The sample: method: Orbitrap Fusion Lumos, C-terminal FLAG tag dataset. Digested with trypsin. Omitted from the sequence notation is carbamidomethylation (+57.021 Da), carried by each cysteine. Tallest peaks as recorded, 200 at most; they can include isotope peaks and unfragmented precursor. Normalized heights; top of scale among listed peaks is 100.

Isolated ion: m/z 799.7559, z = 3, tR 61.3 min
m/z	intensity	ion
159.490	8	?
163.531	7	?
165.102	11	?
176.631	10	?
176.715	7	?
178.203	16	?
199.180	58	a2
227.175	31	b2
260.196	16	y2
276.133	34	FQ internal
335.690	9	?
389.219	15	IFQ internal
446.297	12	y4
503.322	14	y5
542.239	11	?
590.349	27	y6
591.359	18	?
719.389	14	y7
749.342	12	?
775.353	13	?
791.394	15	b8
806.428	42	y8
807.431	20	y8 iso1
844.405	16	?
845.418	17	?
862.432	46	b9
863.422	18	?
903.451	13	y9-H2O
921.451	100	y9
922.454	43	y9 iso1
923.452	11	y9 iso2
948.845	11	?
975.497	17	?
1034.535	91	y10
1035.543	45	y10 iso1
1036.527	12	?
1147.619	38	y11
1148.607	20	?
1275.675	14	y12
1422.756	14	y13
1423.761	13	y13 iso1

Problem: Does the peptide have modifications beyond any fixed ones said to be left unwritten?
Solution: Negative.

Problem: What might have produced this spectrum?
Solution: IIYTAGGDAIFQLIDSESGSVLK (99%)